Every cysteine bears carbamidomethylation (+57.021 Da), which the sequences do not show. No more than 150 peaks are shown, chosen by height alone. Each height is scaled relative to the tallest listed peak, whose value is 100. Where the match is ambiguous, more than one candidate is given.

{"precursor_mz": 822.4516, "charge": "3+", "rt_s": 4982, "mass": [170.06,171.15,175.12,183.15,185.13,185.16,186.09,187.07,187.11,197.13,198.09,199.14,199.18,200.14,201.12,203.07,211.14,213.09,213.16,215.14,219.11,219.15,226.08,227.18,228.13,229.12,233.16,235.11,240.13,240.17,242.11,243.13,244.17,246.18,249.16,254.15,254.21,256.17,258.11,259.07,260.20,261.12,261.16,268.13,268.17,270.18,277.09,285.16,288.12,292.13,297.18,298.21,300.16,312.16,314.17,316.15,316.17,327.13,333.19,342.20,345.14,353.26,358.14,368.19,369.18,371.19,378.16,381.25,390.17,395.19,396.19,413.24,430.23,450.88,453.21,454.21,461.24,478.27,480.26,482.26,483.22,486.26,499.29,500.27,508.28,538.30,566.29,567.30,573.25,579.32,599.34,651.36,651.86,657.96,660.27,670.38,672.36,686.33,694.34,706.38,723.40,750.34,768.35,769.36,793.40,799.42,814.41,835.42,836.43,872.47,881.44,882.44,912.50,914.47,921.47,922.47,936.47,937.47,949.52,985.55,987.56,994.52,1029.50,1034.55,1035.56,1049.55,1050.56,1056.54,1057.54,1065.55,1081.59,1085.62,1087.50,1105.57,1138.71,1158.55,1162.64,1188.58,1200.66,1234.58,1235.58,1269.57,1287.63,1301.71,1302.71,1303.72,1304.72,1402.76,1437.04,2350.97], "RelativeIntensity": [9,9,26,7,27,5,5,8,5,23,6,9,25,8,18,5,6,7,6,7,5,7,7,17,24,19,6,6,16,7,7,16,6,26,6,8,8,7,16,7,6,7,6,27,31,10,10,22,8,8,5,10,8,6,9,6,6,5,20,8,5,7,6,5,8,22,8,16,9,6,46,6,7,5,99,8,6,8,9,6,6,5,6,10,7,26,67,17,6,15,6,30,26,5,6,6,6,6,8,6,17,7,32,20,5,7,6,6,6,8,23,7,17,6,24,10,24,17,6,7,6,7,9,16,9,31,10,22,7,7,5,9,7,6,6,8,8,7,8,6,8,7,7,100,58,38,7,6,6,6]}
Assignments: 1301.71 is y(12) | 453.21 is b(5) | 566.29 is b(6) | 1302.71 is y(12) iso1 | 396.19 is b(4) | 1303.72 is y(12) iso2 | 768.35 is b(8) | 268.17 is internal AVP | 651.36 is y(12) 2+ | 268.13 is b(3) | 651.86 is y(12) 2+ iso1 | 246.18 is y(2) | 538.30 is a(6) | 921.47 is y(8) | 881.44 is b(9) | 285.16 is internal GVQ | 769.36 is b(8) iso1 | 567.30 is b(6) iso1 | 1034.55 is y(9) | 381.25 is internal IAVP | 240.13 is a(3) | 579.32 is y(5) | 298.21 is internal LIA | 922.47 is y(8) iso1 | 1035.56 is y(9) iso1 | 342.20 is internal DLI | 454.21 is b(5) iso1 | 254.15 is internal VPG | 694.34 is y(6) | 1065.55 is b(11) | 1304.72 is y(12) iso3 | 750.34 is b(8)-H2O | 882.44 is b(9) iso1 | 994.52 is b(10) | 413.24 is internal DLIA | 316.15 is internal ISD | 368.19 is a(4)
Suggested sequence: (pyro)-QGVQGISDLIAVPGLINLDFADVK (firm, 99%)
Molecular formula: C112H181N27O35; Calculated mass: 2464.3213 Da; Error: +4.7 ppm; Intensity explained: 46%; Protein's organism: Thermoclostridium stercorarium; Order taken from the database: Q1-V3, S7-D8, P13-L15, N17-L18, F20-D22, V23-K24

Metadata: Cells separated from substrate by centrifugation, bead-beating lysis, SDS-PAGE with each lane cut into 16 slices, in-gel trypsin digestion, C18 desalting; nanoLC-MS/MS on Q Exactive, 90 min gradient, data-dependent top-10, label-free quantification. Conditions of this sample: organism: SEM1b microbial consortium (Ruminiclostridium thermocellum, Coprothermobacter proteolyticus, Methanothermobacter thermautotrophicus and others); material: cells from culture; medium: spruce cellulose medium; time: 23 h. Proteins were subjected to digestion with trypsin. Precursors were fragmented using HCD; instrument: Q Exactive.